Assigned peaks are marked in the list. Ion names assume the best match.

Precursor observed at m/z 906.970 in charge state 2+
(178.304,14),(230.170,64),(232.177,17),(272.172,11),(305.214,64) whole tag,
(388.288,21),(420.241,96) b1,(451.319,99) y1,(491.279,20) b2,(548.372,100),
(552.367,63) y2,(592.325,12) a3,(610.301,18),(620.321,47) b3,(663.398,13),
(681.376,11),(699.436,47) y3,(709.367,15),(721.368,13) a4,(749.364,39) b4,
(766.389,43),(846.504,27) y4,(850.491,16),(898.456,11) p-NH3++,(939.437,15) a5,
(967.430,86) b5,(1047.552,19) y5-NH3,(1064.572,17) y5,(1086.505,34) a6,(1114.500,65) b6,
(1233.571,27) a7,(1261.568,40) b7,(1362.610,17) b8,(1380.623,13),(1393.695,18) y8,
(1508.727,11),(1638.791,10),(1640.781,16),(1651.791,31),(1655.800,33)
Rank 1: (+304.21)-DAEEW(+31.99)FFTK(+304.21)
Chance of being right: 90%
Mods: a TMTpro tag on the N-terminus, dioxidation on W5 and a TMTpro tag on K9
Elemental formula: C72[13C]14H123N13[15N]4O25
Monoisotopic mass: 1811.9227 Da
Share of listed intensity explained: 66%
Precursor neutral mass: 1811.925 Da
Residues the ladder does not order: none

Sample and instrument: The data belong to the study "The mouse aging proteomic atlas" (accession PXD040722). The sample under study is from Mus musculus. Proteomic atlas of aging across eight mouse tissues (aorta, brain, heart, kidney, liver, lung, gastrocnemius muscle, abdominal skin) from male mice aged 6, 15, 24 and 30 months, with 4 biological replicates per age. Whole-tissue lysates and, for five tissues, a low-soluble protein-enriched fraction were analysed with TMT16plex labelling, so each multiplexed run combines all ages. The sample: strain: C57BL/6J; genotype: wild type; mixed in run: ages 6, 15, 24 and 30 months. The protease used was trypsin. Measured on Orbitrap Fusion Lumos.